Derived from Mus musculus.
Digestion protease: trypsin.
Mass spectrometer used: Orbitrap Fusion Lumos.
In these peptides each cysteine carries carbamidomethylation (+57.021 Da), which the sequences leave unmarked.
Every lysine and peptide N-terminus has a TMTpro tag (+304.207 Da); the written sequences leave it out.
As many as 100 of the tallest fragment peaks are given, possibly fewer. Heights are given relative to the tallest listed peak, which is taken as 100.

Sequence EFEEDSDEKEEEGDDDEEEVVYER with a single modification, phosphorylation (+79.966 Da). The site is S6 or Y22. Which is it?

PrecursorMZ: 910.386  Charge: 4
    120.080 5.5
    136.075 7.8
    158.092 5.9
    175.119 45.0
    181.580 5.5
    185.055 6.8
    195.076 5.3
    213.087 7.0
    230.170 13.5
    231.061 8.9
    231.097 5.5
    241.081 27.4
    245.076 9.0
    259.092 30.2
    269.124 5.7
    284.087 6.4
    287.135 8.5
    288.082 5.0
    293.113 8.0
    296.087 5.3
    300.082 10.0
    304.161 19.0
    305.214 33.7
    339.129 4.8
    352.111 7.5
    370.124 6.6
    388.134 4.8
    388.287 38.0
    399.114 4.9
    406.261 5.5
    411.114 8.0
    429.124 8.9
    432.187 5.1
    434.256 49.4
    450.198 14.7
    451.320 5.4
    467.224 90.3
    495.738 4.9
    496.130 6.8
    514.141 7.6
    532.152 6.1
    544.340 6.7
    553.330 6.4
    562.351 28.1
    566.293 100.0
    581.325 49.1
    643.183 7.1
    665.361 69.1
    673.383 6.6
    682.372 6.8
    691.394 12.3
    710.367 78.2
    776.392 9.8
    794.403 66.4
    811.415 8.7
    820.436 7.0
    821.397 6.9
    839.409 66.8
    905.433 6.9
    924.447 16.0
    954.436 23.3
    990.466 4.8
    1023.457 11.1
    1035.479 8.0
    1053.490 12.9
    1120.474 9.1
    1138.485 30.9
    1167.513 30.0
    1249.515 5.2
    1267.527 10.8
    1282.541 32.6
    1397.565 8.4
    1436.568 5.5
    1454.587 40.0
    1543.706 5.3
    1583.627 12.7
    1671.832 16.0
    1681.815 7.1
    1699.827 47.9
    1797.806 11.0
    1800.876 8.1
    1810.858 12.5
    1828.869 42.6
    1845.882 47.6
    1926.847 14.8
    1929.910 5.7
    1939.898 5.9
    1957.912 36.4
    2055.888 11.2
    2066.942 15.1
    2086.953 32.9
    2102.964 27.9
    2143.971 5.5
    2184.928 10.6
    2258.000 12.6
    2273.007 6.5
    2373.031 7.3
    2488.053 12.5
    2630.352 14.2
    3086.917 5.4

Fits S6, not Y22: y3 at 467.224, y4 at 566.293 and y5 at 665.361. The residue carrying it is S6: EFEEDS[+79.9663]DEKEEEGDDDEEEVVYER.

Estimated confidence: firm, 99%
Ions assigned: 175.12 is y1, 304.16 is y2, 467.22 is y3, 566.29 is y4, 665.36 is y5, 794.40 is y6, 1167.51 is y9, 1282.54 is y10, 1397.57 is y11, 1454.59 is y12, 1583.63 is y13, 434.26 is b1, 581.33 is b2, 710.37 is b3, 839.41 is b4, 954.44 is b5, 1797.81 is b9, 1926.85 is b10, 2055.89 is b11, 2184.93 is b12, 158.09 is y1-NH3, 287.14 is y2-NH3, 450.20 is y3-NH3, 776.39 is y6-H2O, 905.43 is y7-H2O, 1436.57 is y12-H2O, 821.40 is b4-H2O, 1023.46 is b6-H3PO4, 1138.49 is b7-H3PO4, 1267.53 is b8-H3PO4, 1699.83 is b9-H3PO4, 1828.87 is b10-H3PO4, 1957.91 is b11-H3PO4, 2086.95 is b12-H3PO4, 2143.97 is b13-H3PO4, 406.26 is a1, 553.33 is a2, 682.37 is a3, 811.42 is a4, 231.06 is internal DD, 231.10 is internal EE-CO, 241.08 is internal EE-H2O, 245.08 is internal ED, 259.09 is internal EE, 288.08 is internal GDD, 293.11 is internal YE, 370.12 is internal EEE-H2O, 388.13 is internal EEE, 544.34 is internal EK-H2O, 562.35 is internal EK, 673.38 is internal EKE-H2O, 691.39 is internal EKE, 820.44 is internal EKEE, 120.08 is F immonium, 136.08 is Y immonium, 305.21 is intact tag